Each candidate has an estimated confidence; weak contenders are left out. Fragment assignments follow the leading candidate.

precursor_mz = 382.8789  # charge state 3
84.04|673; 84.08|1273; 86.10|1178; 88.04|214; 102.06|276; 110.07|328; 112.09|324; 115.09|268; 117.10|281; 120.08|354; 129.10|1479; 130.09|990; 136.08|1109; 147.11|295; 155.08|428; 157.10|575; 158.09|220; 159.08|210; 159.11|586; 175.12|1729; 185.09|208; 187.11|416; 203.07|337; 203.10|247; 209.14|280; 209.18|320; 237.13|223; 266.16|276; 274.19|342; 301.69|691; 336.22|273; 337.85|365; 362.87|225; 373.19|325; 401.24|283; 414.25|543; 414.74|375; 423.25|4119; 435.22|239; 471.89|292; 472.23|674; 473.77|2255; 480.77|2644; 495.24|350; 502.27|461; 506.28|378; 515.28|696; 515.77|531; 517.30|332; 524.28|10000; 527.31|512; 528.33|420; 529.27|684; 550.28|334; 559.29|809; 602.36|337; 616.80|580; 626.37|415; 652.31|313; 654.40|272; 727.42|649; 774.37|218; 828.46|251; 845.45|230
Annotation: 175.12 [y1], 274.19 [y2], 423.25 [y7 2+], 480.77 [y8 2+], 524.28 [y9 2+], 187.11 [b2], 158.09 [y1-NH3], 527.31 [y4-NH3], 626.37 [y5-NH3], 727.42 [y6-NH3], 828.46 [y7-NH3], 414.25 [y7-H2O 2+], 414.74 [y7-NH3 2+], 515.28 [y9-H2O 2+], 515.77 [y9-NH3 2+], 159.11 [a2], 185.09 [internal TT-H2O], 203.07 [internal SD], 203.10 [internal TT], 88.04 [D immonium], 112.09 [R-NH3 immonium]
Putative peptide: VSDTTVRNVR, high
PTMs: none; Elemental formula: C46H83N17O17; Theoretical neutral mass: 1145.6153 Da; Error: -0.4 ppm; Neutral mass: 1145.615 Da; Order not shown by the fragments: T4-N8

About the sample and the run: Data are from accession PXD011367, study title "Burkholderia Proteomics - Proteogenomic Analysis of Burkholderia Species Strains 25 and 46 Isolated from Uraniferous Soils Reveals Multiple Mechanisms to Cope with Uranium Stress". The sample was obtained from Burkholderia sp. H5.7(2011). The sample: strain: SRS-46; genome: SAMN08567954; material: cells; treatment: uranyl nitrate; dose: 1000 µM uranium; time: 1 day; medium: 4 M medium with 0.04% yeast extract. Digest: trypsin. The instrument in this experiment was Q Exactive.